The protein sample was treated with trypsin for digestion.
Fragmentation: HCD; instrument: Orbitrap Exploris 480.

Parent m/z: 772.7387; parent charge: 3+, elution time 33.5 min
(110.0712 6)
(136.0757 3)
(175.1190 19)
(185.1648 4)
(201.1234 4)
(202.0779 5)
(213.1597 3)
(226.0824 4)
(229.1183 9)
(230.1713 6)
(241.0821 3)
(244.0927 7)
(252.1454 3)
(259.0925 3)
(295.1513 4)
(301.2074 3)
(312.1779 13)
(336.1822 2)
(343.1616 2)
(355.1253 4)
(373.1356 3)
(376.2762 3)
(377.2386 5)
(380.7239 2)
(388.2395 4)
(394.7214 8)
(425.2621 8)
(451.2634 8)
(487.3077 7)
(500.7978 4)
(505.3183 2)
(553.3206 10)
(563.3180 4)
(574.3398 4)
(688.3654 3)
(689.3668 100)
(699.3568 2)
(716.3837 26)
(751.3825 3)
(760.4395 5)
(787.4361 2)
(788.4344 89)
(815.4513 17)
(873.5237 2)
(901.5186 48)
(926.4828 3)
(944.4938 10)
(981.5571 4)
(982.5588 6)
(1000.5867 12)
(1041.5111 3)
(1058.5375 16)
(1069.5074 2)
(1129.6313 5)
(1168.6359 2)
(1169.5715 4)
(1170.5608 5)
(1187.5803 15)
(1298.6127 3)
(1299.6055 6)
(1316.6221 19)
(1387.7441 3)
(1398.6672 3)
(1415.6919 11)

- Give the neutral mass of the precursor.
  Neutral mass = 3 × (m/z − 1.00728) = 2315.194 Da.

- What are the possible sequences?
  (tmt)-ASVSDVIVEENEVYQIHR
ID confidence: 99%

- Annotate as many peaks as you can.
  689.3668 is b5, 788.4344 is b6, 901.5186 is b7, 716.3837 is y5, 1316.6221 is y10, 175.1190 is y1, 815.4513 is y6, 1058.5375 is y8, 1187.5803 is y9, 312.1779 is y2, 1000.5867 is b8, 1415.6919 is y11, 944.4938 is y7, 553.3206 is y4, 229.1183 is int VE, 425.2621 is y3, 487.3077 is b3, 244.0927 is int EN, 230.1713 is tag ion, 110.0712 is imm. H, 1299.6055 is y10-NH3, 1129.6313 is b9, 760.4395 is a6, 1170.5608 is y9-NH3, 201.1234 is int VE-CO, 388.2395 is b2, 355.1253 is int EEN-H2O, 295.1513 is y2-NH3, 185.1648 is int VI-CO, 574.3398 is b4, 1169.5715 is y9-H2O, 226.0824 is int EN-H2O, 1398.6672 is y11-NH3, 1298.6127 is y10-H2O, 373.1356 is int EEN, 1041.5111 is y8-NH3, 259.0925 is int EE, 136.0757 is imm. Y, 213.1597 is int VI, 241.0821 is int EE-H2O, 301.2074 is b1, 926.4828 is y7-H2O, 699.3568 is y5-NH3, 873.5237 is a7, 343.1616 is int NEV

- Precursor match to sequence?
  -0.8 ppm, based on a calculated m/z of 772.7393.

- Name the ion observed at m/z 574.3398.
  The peak at m/z 574.3398 is the ion b4, which here means the first 4 residues (ASVS), charge 1+.